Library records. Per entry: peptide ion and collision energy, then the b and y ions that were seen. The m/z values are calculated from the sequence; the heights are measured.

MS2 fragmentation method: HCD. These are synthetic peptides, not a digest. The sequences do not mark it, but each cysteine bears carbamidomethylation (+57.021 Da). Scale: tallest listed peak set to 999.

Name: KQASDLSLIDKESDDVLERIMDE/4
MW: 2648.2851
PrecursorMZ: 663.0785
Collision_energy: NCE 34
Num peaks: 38
148.060 729 y1
257.161 80 b2
263.087 909 y2
328.198 90 b3
365.690 40 b7^2+
394.128 110 y3
415.230 30 b4
422.232 20 b8^2+
453.223 110 y7^2+
478.774 10 b9^2+
507.212 20 y4
530.257 280 b5
600.335 20 b11^2+
643.341 320 b6
663.313 519 y5
664.856 130 b12^2+
707.352 20 y18^3+
708.372 60 b13^2+
715.034 300 b19^3+
730.373 300 b7
752.729 130 b20^3+
765.886 150 b14^2+
789.869 30 y13^2+
792.356 999 y6
796.409 60 b21^3+
823.399 899 b15^2+
834.751 110 b22^3+
843.457 350 b8
847.383 40 y14^2+
872.934 170 b16^2+
903.925 60 y15^2+
905.440 809 y7
929.476 30 b17^2+
956.541 200 b9
1004.508 50 y8
1071.568 130 b10
1119.535 20 y9
1321.594 20 y11

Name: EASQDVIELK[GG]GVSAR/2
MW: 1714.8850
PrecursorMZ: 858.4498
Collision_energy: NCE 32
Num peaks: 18
175.119 90 y1
201.087 80 b2
246.156 60 y2
333.188 200 y3
416.178 30 b4
432.257 40 y4
489.278 440 y5
531.205 170 b5
630.273 80 b6
731.416 340 y6
743.357 40 b7
844.500 390 y7
973.543 889 y8
1086.627 999 y9
1185.695 320 y10
1300.722 400 y11
1428.781 40 y12
1515.812 50 y13

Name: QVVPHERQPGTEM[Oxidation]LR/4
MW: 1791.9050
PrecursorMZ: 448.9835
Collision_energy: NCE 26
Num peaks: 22
175.119 110 y1
218.123 10 y3^2+
228.134 10 b2
282.644 20 y4^2+
288.203 200 y2
333.168 20 y5^2+
410.205 60 y7^2+
435.238 300 y3
457.226 290 y11^3+
487.762 20 b8^2+
489.577 999 y12^3+
522.600 220 y13^3+
552.285 120 y9^2+
555.623 20 y14^3+
564.281 210 y4
616.806 430 y10^2+
665.329 110 y5
685.336 180 y11^2+
722.350 40 y6
733.862 320 y12^2+
783.396 20 y13^2+
819.403 50 y7

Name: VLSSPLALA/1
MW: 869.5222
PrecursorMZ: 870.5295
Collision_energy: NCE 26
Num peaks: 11
203.139 10 y2
213.160 70 b2
274.176 40 y3
300.192 30 b3
387.224 50 b4
484.313 999 y5
571.345 140 y6
597.361 130 b6
658.377 60 y7
668.398 480 b7
781.482 300 b8

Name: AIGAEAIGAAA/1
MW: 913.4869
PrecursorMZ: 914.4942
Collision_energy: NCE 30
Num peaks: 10
185.128 45 b2
242.150 164 b3
313.187 343 b4
402.235 60 y5
442.230 626 b5
513.267 999 b6
626.351 164 b7
683.372 104 b8
754.409 194 b9
825.446 45 b10

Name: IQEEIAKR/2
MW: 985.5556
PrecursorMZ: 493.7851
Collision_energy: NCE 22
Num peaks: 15
175.119 100 y1
242.150 559 b2
303.214 30 y2
371.193 100 b3
373.214 50 y6^2+
374.251 90 y3
437.243 470 y7^2+
487.335 110 y4
500.235 60 b4
613.319 40 b5
616.378 180 y5
684.356 30 b6
745.420 999 y6
812.451 10 b7
873.479 70 y7

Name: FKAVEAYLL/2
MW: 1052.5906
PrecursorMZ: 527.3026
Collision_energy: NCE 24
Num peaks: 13
132.102 470 y1
245.186 380 y2
276.171 50 b2
347.208 30 b3
405.213 120 b7^2+
408.249 30 y3
446.276 50 b4
461.755 60 b8^2+
575.319 40 b5
608.329 30 y5
646.356 200 b6
809.419 999 b7
922.503 599 b8